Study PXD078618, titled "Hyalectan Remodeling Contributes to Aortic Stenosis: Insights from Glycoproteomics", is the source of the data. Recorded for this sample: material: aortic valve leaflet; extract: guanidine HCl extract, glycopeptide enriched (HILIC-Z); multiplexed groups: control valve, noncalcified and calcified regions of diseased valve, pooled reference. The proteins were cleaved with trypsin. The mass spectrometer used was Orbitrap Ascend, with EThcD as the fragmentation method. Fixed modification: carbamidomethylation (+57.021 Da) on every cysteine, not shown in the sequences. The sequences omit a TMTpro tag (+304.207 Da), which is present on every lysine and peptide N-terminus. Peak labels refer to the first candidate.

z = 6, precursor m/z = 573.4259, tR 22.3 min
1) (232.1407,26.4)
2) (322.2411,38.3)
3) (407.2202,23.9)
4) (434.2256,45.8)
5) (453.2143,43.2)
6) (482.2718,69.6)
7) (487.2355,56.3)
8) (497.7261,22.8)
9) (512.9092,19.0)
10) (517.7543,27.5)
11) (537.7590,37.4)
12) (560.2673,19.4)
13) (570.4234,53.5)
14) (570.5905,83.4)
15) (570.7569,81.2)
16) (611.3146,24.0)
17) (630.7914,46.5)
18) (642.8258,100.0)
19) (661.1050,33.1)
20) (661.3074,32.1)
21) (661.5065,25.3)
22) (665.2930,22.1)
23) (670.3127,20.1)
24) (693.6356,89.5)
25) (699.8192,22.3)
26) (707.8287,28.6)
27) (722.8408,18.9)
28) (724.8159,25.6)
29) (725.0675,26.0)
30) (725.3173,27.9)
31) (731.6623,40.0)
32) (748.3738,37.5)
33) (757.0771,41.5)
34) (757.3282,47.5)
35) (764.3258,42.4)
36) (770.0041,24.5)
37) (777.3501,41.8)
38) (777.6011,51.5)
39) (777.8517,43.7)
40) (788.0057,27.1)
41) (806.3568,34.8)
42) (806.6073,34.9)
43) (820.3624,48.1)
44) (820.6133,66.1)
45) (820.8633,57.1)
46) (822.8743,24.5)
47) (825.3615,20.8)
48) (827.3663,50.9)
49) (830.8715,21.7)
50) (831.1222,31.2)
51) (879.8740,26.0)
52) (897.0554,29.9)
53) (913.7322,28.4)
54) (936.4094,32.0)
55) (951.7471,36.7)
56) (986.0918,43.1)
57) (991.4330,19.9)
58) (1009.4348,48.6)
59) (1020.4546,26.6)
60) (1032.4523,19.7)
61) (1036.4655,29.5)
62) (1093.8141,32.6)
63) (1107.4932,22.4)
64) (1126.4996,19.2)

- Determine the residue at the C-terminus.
  Arginine (R).

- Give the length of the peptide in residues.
  27 residues in total.

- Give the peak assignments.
  232.1407 y2; 407.2202 y7²⁺; 487.2355 y8²⁺; 537.7590 y9²⁺; 630.7914 y11²⁺; 453.2143 y12³⁺; 707.8287 y13²⁺; 936.4094 y17²⁺; 699.8192 z13²⁺; 879.8740 z16²⁺; 825.3615 z22³⁺; 897.0554 z24³⁺; 693.6356 b15³⁺; 764.3258 b17³⁺; 788.0057 b18³⁺; 482.2718 c1; 611.3146 c2; 748.3738 c3; 517.7543 c6²⁺; 642.8258 c8²⁺; 722.8408 c9²⁺; 560.2673 c11³⁺; 731.6623 c16³⁺; 770.0041 c17³⁺; 827.3663 c19³⁺; 913.7322 c21³⁺; 951.7471 c22³⁺; 670.3127 y12-H2O²⁺; 822.8743 b11-NH3²⁺; 570.4234 p-H2O⁶⁺; 570.5905 p-NH3⁶⁺; 570.7569 p-NH3⁶⁺ isotope

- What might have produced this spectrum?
  CEHSQALHCHPEACGPDATCVNRPDGR (95%)

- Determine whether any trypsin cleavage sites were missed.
  It has none.

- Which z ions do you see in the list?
  z13, z16, z22 and z24.

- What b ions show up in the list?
  b15, b17 and b18.